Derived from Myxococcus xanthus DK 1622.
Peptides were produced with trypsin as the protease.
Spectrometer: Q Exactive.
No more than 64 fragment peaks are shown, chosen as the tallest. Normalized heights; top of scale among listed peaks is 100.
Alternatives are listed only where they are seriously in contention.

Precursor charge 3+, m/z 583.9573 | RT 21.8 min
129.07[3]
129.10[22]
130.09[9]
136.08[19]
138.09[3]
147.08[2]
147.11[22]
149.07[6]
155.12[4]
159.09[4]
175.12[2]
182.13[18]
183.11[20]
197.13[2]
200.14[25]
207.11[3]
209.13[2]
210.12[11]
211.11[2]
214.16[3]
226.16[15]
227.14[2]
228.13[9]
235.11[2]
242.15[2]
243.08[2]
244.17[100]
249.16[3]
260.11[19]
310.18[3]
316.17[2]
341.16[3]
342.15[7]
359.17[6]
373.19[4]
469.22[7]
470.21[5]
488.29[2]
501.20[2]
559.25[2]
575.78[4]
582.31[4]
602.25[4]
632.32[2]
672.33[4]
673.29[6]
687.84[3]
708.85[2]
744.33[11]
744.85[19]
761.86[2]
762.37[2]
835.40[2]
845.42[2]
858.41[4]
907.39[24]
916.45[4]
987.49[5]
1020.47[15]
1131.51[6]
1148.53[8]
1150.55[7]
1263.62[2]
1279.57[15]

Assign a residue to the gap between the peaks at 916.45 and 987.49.
For a gap of 71.04, the match is alanine (A), with residue mass 71.04.

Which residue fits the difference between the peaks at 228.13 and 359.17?
A gap of 131.04 fits methionine (M), residue mass 131.04.

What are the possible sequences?
- QVMQIYAATNRDDPK | 99%

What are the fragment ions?
129.10 = y1-H2O, 130.09 = y1-NH3, 136.08 = immonium Y, 147.11 = y1, 200.14 = a2, 207.11 = internal-YA-CO, 210.12 = b2-H2O, 211.11 = b2-NH3, 214.16 = internal-QI-CO, 226.16 = y2-H2O, 227.14 = y2-NH3, 228.13 = b2, 235.11 = internal-YA, 242.15 = internal-QI, 244.17 = y2, 260.11 = internal-MQ, 341.16 = b3-H2O, 342.15 = b3-NH3, 359.17 = b3, 373.19 = internal-MQI, 469.22 = b4-H2O, 470.21 = b4-NH3, 501.20 = internal-NRDD, 575.78 = y10^2+, 582.31 = b5-H2O, 632.32 = y11^2+, 687.84 = b12-NH3^2+, 744.85 = b13-H2O^2+, 761.86 = y13^2+, 762.37 = y13^2+ M+1, 845.42 = y7, 916.45 = y8, 987.49 = y9, 1150.55 = y10, 1263.62 = y11

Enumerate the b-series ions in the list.
b2 and b3.

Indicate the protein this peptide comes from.
ATP synthase subunit alpha (atpA, Q1CWT2), residues 433 to 447.